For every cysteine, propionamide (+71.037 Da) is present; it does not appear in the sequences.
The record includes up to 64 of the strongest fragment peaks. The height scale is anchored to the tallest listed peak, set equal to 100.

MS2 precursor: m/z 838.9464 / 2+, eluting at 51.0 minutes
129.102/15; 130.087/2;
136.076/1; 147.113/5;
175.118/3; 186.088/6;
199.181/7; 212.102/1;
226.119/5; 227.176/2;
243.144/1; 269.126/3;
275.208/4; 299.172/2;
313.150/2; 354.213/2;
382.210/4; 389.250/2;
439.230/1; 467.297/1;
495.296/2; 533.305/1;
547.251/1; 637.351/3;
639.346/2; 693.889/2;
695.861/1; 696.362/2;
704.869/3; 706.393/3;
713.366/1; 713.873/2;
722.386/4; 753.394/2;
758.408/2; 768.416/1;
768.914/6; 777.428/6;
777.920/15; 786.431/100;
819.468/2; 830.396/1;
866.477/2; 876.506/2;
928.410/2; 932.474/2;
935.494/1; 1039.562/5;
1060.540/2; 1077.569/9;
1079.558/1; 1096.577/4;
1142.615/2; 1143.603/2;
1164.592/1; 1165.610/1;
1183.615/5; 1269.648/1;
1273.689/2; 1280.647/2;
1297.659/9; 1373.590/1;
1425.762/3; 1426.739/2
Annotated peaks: none
Candidate: none found
Precursor neutral mass: 1675.878 Da

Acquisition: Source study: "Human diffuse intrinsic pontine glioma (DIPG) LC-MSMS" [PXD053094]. Sample organism: Homo sapiens. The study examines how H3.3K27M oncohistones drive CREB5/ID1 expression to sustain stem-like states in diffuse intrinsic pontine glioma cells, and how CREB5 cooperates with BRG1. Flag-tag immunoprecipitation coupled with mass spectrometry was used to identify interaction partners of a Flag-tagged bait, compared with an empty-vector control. Sample details: material: anti-Flag immunoprecipitate from whole-cell lysate; extract: Flag affinity pull-down, SDS-PAGE gel bands. Proteins were digested with trypsin. MS instrument: Q Exactive HF | fragmentation: HCD.